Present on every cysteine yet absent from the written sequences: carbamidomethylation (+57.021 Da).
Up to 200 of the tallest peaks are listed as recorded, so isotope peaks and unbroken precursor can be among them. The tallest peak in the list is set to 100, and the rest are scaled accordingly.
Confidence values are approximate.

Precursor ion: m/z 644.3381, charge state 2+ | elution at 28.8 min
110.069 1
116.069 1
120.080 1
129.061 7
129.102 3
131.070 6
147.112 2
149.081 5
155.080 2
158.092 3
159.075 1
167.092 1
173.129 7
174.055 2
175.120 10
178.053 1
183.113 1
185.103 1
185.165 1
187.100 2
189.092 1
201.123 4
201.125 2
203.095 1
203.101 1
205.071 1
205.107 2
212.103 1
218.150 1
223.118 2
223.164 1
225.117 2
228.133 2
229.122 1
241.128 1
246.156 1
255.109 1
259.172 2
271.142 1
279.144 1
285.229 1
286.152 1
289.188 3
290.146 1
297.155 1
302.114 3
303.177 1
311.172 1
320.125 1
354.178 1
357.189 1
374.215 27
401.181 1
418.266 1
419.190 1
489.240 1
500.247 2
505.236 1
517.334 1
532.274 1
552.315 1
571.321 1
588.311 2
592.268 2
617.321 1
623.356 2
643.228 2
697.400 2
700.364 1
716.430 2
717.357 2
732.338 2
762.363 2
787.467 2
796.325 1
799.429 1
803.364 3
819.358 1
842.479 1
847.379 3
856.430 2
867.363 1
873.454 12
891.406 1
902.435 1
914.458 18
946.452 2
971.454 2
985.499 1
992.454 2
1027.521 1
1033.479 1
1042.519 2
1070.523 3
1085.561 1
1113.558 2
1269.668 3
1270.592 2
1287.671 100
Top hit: SIVDREVDAGAR
Est. probability: 0.99
PTMs: none
Formula: C52H90N18O20
Calculated mass: 1286.6579 Da
Explained intensity: 65%
Bond coverage: 9 of 11
From protein: mRNA decay factor PAT1 domain-containing protein (LOC112276682, A0A2K1IGL5)
Location: 149-160
Neutral mass: 1286.662 Da
Stretches of unproven order: S1-I2, V3-D4
Labelled peaks:
y1	175.120
y2	246.156
y3	303.177
y4	374.215
y5	489.240
y6	588.311
y7	717.357
y8	873.454
b2	201.123
b5	571.321
b6	700.364
b7	799.429
b8	914.458
b9	985.499
b10	1042.519
b11	1113.558
y1-NH3	158.092
y3-NH3	286.152
y4-NH3	357.189
y8-NH3	856.430
y9-NH3	971.454
y10-NH3	1070.523
b2-H2O	183.113
a2	173.129
a11	1085.561
precursor	1287.671
DRE internal	401.181
VDRE internal	500.247

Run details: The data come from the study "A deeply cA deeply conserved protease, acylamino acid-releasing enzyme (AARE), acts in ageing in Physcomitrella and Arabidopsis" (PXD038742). Sample details: organism: Physcomitrella patens. Proteolysis: trypsin. The instrument used was Q Exactive.